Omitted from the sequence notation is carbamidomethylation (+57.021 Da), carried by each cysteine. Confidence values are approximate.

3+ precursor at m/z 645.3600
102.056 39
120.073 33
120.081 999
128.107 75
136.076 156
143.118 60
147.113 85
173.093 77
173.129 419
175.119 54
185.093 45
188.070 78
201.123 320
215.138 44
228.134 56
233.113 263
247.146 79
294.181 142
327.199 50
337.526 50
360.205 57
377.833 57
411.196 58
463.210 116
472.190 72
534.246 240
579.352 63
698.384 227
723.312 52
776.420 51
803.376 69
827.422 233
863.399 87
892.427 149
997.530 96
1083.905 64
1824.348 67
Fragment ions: 147.11: y1 +K, 294.18: y2 +F, 698.38: y6, 827.42: y7 +E, 997.53: y9 +GL, 201.12: b2 +VT, 173.13: a2, 185.09: internal PS, 579.35: internal PPSIAL, 102.06: Imm-E, 120.08: Imm-F
Match: VTPPSIALGTGLESGFLFK
Estimated confidence: very likely, 90%
Other contenders: nothing close
Modifications: none; Chemical formula: C91H144N20O26; Share of listed intensity explained: 55%; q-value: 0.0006; Protein: I/6 autoantigen (Tb07.28B13.620, Q57WG0); Position in protein: 21-39; Taxon: Trypanosoma brucei; Measured neutral mass: 1933.058 Da; Order taken from the database: V1-T2, P3-T10, G11-L12, S14-L17

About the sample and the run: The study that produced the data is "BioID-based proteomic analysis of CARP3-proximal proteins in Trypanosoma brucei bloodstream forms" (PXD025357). The material is from Trypanosoma brucei. Recorded for this sample: material: cells; time: bloodstream form. The peptides result from digestion with trypsin. Mass spectrometer used: Q Exactive. Charge deconvolution was applied to those fragments whose charge was readable.